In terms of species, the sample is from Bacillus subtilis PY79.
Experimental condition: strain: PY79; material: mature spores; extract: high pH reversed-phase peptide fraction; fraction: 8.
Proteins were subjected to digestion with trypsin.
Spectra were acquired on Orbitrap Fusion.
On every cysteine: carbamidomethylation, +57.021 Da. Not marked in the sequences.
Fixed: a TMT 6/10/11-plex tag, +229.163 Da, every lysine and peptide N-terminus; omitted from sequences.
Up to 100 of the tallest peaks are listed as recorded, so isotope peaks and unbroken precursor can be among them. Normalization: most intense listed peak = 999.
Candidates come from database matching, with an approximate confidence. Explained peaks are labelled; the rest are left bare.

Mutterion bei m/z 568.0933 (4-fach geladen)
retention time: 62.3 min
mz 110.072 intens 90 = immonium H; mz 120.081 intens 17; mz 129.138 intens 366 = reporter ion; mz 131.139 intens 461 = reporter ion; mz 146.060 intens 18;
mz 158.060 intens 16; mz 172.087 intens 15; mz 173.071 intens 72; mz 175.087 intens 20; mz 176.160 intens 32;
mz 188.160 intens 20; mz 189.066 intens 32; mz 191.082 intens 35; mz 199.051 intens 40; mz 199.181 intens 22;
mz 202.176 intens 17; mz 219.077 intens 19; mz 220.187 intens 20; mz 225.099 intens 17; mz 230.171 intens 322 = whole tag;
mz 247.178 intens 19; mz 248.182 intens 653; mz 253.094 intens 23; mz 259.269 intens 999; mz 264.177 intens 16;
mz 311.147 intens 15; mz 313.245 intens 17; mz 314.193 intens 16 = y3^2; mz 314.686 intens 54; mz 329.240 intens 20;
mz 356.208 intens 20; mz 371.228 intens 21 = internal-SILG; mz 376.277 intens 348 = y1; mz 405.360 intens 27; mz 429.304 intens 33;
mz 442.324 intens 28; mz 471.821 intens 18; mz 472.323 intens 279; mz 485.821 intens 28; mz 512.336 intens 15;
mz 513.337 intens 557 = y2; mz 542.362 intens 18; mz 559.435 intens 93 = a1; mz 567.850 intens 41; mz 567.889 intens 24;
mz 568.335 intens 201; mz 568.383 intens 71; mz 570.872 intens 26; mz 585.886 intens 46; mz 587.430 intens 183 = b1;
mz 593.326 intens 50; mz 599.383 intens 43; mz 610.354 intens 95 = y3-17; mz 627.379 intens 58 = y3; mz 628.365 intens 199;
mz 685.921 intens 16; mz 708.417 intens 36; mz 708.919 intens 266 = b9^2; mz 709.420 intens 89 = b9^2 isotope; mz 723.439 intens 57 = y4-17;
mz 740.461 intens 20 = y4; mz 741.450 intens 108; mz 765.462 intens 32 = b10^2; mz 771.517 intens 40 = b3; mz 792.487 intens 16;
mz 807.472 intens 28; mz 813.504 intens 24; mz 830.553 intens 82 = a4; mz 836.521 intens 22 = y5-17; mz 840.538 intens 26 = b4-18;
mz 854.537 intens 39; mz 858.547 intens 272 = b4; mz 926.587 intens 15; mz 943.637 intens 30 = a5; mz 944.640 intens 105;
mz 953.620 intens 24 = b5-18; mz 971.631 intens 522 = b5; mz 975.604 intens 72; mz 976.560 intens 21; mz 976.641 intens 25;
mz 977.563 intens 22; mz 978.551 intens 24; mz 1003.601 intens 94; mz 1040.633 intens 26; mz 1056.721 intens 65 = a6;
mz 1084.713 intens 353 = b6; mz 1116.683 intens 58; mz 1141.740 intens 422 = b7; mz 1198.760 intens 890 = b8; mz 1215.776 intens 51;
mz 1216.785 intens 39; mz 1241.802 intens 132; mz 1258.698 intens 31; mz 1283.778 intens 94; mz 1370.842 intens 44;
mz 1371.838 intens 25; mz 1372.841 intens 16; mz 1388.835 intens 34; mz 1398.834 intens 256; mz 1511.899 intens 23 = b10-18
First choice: KPSSILGGW(diox)IINHK [highly likely]
Mods: dioxidation on W9 | Calculated monoisotopic mass: 2268.3563 Da | Mass error: -5.4 ppm | Share of listed intensity explained: 55% | Bond coverage: 12 of 13 | Species: Bacillus subtilis